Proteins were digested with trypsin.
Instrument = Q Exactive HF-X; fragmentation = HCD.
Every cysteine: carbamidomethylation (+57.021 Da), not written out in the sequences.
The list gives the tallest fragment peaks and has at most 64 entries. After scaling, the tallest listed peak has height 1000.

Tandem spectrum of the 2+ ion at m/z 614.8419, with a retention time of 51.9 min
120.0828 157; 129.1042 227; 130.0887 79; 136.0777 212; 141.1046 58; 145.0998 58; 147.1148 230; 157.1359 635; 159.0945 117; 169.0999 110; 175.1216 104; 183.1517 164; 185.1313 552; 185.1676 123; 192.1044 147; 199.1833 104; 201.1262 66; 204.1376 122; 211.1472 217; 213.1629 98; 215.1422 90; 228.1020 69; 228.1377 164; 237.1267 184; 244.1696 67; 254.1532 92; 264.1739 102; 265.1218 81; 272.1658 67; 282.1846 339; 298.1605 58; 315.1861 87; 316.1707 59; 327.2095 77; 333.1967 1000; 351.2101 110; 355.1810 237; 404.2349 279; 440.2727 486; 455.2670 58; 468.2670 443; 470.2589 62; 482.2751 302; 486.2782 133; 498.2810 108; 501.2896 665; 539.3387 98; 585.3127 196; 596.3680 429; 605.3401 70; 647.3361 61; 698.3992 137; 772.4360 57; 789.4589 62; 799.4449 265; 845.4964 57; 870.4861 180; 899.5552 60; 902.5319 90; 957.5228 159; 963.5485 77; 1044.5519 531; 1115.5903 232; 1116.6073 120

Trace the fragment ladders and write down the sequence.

Neutral mass 1227.669 Da (precursor m/z 614.8419, 2+).

Reading the y ions from the C-terminus, with water plus a proton (19.018) as the start:
y1 147.1148: +128.0970 = K
y3 351.2101: +204.0953 = a gap that fits F + G (order open)
y4 498.2810: +147.0709 = F
y5 585.3127: +87.0317 = S
y6 698.3992: +113.0865 = L/I
y7 799.4449: +101.0457 = T
y8 870.4861: +71.0412 = A
y9 957.5228: +87.0367 = S
y10 1044.5519: +87.0291 = S
y11 1115.5903: +71.0384 = A
From the last y ion to the whole peptide (MH+): 113.09 = L/I

b series read N-terminus first; origin at a proton (1.007):
b2 185.1313: +184.1240 = a gap that fits A + L/I (order open)
b3 272.1658: +87.0345 = S

So far the sequence reads LASSATLSF(204.0953 Da)K, with masses in place of the unread parts. Mass does not tell L from I, so L stands for either.

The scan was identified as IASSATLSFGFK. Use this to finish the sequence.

- GF: calculated 204.090, observed 204.0953
Its calculated mass is 1227.650 Da, and the precursor gives 1227.669.

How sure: 99%
Labelled peaks: y(1) = 147.1148, y(3) = 351.2101, y(4) = 498.2810, y(5) = 585.3127, y(6) = 698.3992, y(7) = 799.4449, y(8) = 870.4861, y(9) = 957.5228, y(10) = 1044.5519, y(11) = 1115.5903, b(2) = 185.1313, b(3) = 272.1658, y(1)-H2O = 129.1042, y(1)-NH3 = 130.0887, y(3)-H2O = 333.1967, y(9)-H2O^2 = 470.2589, b(3)-H2O = 254.1532, a(2) = 157.1359, a(3) = 244.1696, immonium F = 120.0828